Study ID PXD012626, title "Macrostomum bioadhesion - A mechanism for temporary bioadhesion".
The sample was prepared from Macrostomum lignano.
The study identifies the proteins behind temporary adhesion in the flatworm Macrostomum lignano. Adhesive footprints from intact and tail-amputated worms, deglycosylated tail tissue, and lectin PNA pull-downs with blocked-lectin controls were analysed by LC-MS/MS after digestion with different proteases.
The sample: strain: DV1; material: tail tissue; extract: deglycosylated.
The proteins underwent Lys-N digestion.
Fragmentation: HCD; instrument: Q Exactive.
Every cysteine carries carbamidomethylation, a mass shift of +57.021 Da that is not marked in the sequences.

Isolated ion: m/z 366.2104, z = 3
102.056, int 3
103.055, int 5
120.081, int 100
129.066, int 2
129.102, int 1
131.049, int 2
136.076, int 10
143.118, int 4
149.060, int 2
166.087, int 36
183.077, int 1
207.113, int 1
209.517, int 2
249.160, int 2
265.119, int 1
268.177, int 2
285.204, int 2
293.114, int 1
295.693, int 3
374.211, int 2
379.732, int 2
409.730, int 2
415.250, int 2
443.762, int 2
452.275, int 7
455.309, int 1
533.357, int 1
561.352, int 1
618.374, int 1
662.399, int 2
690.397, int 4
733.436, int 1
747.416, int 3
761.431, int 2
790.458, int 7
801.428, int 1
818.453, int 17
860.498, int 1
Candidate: KRIYEAGLF
Confidence: secure
Molecular formula: C52H81N13O13; Calculated mass: 1095.6077 Da; Explained intensity: 81%; Bonds covered: 6 of 8; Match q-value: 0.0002
Peak assignments:
m/z 166.087: y1
m/z 285.204: b2
m/z 561.352: b4
m/z 690.397: b5
m/z 761.431: b6
m/z 818.453: b7
m/z 409.730: b7++
m/z 268.177: b2-NH3
m/z 801.428: b7-NH3
m/z 533.357: a4
m/z 662.399: a5
m/z 733.436: a6
m/z 790.458: a7
m/z 129.066: internal-AG
m/z 265.119: internal-YE-CO
m/z 293.114: internal-YE
m/z 102.056: imm(E)
m/z 120.081: imm(F)
m/z 136.076: imm(Y)